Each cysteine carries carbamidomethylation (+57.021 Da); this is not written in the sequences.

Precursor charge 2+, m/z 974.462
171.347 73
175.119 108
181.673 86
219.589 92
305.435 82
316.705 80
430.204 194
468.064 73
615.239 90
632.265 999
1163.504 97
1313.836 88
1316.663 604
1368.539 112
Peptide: RASDSDPESFAPGSAAVGAR
Estimated probability: 60%
Observed mass: 1946.909 Da
Assigned peaks: {"b6": 632.265, "y14": 1316.663, "b4": 430.204, "y1": 175.119, "b11": 1163.504, "b6-17": 615.239}

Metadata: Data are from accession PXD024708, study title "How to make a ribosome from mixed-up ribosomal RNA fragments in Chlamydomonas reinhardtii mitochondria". Sample species: Chlamydomonas reinhardtii. The study characterises the mitochondrial ribosome of the green alga Chlamydomonas reinhardtii by biochemistry, cryo-EM, cryo-ET and amiRNA knockdowns. Mitoribosomes were isolated from purified mitochondria by sucrose density gradients, and gradient fractions were analysed by nanoLC-MS/MS to identify their protein composition. Only one run is deposited here. Peptides were produced with trypsin as the protease. The data come from Q Exactive.